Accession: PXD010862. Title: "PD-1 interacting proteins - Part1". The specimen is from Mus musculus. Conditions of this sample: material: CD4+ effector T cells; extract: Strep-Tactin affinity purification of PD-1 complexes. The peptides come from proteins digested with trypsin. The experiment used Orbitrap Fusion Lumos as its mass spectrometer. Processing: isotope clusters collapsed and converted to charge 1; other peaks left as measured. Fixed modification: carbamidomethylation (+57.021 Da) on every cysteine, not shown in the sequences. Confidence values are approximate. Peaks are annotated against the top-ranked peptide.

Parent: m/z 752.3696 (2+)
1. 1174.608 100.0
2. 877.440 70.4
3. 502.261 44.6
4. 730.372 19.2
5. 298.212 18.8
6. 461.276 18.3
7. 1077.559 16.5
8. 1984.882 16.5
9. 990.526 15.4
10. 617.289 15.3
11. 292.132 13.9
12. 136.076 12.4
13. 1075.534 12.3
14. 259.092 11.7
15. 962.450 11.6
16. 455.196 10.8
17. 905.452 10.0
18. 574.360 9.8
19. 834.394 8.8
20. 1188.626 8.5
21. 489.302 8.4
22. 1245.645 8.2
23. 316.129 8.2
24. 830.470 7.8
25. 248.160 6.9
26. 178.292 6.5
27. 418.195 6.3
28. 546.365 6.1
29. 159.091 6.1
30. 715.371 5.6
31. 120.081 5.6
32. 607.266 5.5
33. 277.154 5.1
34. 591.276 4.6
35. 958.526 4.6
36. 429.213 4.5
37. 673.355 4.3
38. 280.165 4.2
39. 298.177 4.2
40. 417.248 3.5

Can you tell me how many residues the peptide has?
13 residues.

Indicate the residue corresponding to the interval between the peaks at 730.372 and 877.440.
The gap comes to 147.068. The residue that fits is phenylalanine (F), residue mass 147.068.

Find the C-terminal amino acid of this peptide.
It is arginine (R).

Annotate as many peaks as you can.
1174.608 = y10, 877.440 = y7, 502.261 = y4, 730.372 = y6, 461.276 = internal-SIFL, 1077.559 = y9, 990.526 = y8, 617.289 = y5, 259.092 = b2, 1245.645 = y11, 120.081 = Imm-F, 673.355 = internal-PSIFLD, 280.165 = internal-PSI-18, 298.177 = internal-PSI

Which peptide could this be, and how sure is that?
{"EEAPSIFLDPETR": "near certain"}